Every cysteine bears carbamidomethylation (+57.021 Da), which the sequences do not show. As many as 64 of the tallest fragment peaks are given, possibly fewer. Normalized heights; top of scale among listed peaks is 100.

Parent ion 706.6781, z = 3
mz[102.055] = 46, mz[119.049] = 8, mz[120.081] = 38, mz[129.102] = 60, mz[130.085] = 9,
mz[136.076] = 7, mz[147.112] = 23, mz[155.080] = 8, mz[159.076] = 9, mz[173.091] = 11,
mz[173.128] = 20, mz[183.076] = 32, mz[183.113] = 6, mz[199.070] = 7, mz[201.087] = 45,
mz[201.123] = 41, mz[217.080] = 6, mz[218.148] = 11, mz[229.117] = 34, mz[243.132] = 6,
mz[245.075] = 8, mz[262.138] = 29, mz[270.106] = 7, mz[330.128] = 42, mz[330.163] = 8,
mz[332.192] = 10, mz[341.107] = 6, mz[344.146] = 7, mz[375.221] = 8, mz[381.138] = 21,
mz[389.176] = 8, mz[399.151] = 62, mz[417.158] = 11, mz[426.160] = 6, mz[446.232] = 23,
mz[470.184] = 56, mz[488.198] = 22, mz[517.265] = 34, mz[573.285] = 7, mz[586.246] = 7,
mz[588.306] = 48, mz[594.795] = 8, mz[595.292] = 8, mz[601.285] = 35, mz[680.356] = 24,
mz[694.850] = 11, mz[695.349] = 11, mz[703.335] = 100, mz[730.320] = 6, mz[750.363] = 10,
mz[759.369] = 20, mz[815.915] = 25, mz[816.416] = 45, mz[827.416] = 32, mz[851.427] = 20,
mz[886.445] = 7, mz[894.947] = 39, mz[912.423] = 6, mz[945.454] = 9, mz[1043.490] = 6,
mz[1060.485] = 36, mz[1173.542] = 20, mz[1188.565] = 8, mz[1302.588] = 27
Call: [+27.9949]-TAESALESLKDEIDAANNAK
How sure: 85%
Modifications: formylation on the N-terminus
Chemical formula: C87H144N24O37
Calculated monoisotopic mass: 2117.0124 Da
Mass error: +0.0 ppm
Share of listed intensity explained: 82%
Species: Dictyostelium discoideum
Observed mass: 2117.012 Da
Order not shown by the fragments: T1-A2, S8-L9
Peak labels: y7 (703.335) | b4-H2O (399.151) | y1-H2O (129.102) | b5-H2O (470.184) | y6 (588.306) | a1 (102.055) | y8 (816.416) | b2 (201.087) | b3 (330.128) | y2-NH3 (201.123) | y17++ (894.947) | y10 (1060.485) | b6 (601.285) | y5 (517.265) | ID internal (229.117) | b2-H2O (183.076) | b12 (1302.588) | y15++ (815.915) | y4 (446.232) | y1 (147.112) | b5 (488.198) | y14++ (759.369) | b11 (1173.542) | y16++ (851.427) | y13++ iso1 (695.349) | b4 (417.158) | y13++ (694.850) | a2 (173.091) | y2 (218.148) | y3 (332.192) | y14-H2O++ (750.363) | SA internal (159.076) | y1-NH3 (130.085) | y9 (945.454) | y11++ iso1 (595.292) | y11 (1188.565) | LES internal (330.163) | DE internal (245.075) | y11++ (594.795) | a6 (573.285) | y17-NH3++ (886.445) | ES-H2O internal (199.070) | LE internal (243.132) | b9-H2O (912.423) | ES internal (217.080) | b7 (730.320)

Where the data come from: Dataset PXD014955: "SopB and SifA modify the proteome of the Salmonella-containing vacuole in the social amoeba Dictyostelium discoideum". The study covers Dictyostelium discoideum and Salmonella enterica subsp. enterica serovar Typhimurium str. 14028S. Proteins were proteolysed with trypsin. MS/MS on Q Exactive, fragmentation by HCD.